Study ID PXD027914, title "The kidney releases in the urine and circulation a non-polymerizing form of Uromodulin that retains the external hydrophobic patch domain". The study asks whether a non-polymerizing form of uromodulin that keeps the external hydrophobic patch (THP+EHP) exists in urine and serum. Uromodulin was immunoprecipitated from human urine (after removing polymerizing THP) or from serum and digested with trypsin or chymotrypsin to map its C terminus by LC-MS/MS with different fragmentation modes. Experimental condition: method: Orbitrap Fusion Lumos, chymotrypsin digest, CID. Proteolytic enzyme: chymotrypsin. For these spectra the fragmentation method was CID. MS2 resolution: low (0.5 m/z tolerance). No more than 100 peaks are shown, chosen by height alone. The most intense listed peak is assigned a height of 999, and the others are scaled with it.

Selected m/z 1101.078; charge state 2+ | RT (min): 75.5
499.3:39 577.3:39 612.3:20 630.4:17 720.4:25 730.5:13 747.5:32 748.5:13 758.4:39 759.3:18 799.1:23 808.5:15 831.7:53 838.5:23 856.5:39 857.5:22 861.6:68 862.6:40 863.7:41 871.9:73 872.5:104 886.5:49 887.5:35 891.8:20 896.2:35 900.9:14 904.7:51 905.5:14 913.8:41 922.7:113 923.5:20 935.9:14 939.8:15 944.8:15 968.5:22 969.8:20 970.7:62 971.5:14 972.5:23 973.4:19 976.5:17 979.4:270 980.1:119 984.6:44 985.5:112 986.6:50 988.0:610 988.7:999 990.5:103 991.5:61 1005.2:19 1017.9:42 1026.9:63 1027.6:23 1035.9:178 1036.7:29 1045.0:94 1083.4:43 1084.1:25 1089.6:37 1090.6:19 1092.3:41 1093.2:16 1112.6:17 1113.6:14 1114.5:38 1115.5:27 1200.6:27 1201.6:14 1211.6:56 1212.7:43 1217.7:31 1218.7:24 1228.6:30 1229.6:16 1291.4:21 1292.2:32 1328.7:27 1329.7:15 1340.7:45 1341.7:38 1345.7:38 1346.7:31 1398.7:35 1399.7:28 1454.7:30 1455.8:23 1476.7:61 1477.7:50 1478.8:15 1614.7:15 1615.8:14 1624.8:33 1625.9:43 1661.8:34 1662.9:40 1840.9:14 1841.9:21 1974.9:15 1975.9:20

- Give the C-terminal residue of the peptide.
  L/I, leucine or isoleucine.

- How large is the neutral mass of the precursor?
  The calculation (m/z − 1.00728) × 2 returns 2200.141 Da.

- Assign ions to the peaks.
  577.3  y5
747.5  y7
748.5  y7 isotope
838.5  b8-H2O
856.5  b8
857.5  b8 isotope
861.6  y8
862.6  y8 isotope
972.5  y9-H2O
979.4  y18-H2O 2+ or y18-NH3 2+
984.6  b9
988.0  y18 2+
990.5  y9
991.5  y9 isotope
1035.9  b19 2+ or y19-H2O 2+
1045.0  y19 2+
1089.6  y10
1090.6  y10 isotope
1112.6  b10
1113.6  b10 isotope
1200.6  y11-NH3
1201.6  y11-NH3 isotope
1211.6  b11
1212.7  b11 isotope
1217.7  y11
1218.7  y11 isotope
1328.7  y12-NH3
1329.7  y12-NH3 isotope
1340.7  b12
1341.7  b12 isotope
1345.7  y12
1346.7  y12 isotope
1454.7  b13
1455.8  b13 isotope
1476.7  y13
1477.7  y13 isotope
1624.8  b15
1661.8  y15
1662.9  y15 isotope
1840.9  b17

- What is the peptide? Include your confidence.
  ILPSEGKMQQVENGLSEKTL
How sure: very strong

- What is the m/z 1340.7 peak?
  Identity of m/z 1340.7: b12 - the first 12 residues (ILPSEGKMQQVE), charge 1+.

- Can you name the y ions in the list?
  y5, y7, y8, y9, y10, y11, y12, y13, y15, y18 and y19.